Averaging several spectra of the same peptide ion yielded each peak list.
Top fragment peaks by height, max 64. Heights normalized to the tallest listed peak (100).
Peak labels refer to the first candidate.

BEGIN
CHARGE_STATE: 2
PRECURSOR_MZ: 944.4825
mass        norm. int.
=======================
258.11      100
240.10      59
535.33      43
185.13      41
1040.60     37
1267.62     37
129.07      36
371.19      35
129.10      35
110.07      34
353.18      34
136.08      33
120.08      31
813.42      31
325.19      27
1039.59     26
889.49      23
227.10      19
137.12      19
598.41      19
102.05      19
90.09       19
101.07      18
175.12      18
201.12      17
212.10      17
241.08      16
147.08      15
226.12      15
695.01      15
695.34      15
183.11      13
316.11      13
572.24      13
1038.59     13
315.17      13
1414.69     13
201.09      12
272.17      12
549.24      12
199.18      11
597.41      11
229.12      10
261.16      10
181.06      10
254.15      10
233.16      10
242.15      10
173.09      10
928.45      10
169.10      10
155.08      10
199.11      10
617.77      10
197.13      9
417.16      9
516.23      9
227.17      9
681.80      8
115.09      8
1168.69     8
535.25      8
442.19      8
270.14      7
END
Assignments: 175.12 [y1 +R], 258.11 [b2 +EQ], 371.19 [b3 +I], 240.10 [b2-H2O], 241.08 [b2-NH3], 353.18 [b3-H2O], 102.05 [a1], 101.07 [imm. Q], 120.08 [imm. F], 136.08 [imm. Y]
Leading candidate: EQIIFPEIDYDK[+8.0142]VDR (prob. 60%)

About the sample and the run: The analysed material came from Escherichia coli. The spectra were recorded with HCD fragmentation.